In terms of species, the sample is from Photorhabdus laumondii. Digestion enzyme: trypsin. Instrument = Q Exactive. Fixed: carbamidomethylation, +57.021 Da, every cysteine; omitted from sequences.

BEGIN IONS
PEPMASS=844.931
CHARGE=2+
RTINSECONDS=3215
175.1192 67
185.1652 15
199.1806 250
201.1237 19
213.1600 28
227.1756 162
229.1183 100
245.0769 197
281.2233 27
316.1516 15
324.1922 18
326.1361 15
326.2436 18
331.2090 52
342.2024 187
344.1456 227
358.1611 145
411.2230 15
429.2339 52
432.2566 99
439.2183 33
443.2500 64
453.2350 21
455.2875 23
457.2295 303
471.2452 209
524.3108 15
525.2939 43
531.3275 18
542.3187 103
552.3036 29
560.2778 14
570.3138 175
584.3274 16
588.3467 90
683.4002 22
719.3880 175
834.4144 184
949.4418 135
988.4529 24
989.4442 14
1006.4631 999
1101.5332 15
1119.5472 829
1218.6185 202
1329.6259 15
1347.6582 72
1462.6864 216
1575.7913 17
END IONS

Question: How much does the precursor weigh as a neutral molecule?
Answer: The m/z less the proton mass (1.00728), all multiplied by 2, is 1687.847 Da.

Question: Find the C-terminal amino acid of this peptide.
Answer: Arginine, i.e. R.

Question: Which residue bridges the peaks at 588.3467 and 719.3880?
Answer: The gap is 131.0413, which matches methionine (M), residue mass 131.0405.

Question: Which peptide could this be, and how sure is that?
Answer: ILDEVLGDDMGVTGVR
Confidence: 99%
Other contenders: none close

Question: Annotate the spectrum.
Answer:
| m/z | ion |
|---|---|
| 175.1192 | y1 |
| 331.2090 | y3 |
| 432.2566 | y4 |
| 531.3275 | y5 |
| 588.3467 | y6 |
| 719.3880 | y7 |
| 834.4144 | y8 |
| 949.4418 | y9 |
| 1006.4631 | y10 |
| 1119.5472 | y11 |
| 560.2778 | y11++ |
| 1218.6185 | y12 |
| 1347.6582 | y13 |
| 1462.6864 | y14 |
| 227.1756 | b2 |
| 342.2024 | b3 |
| 471.2452 | b4 |
| 570.3138 | b5 |
| 683.4002 | b6 |
| 988.4529 | y10-H2O |
| 989.4442 | y10-NH3 |
| 324.1922 | b3-H2O |
| 453.2350 | b4-H2O |
| 552.3036 | b5-H2O |
| 199.1806 | a2 |
| 443.2500 | a4 |
| 542.3187 | a5 |
| 185.1652 | int(VL-CO) |
| 201.1237 | int(VT) |
| 213.1600 | int(VL) |
| 229.1183 | int(LD) |
| 245.0769 | int(DE) |
| 326.1361 | int(DEV-H2O) |
| 344.1456 | int(DEV) |
| 358.1611 | int(LDE) |
| 457.2295 | int(LDEV) |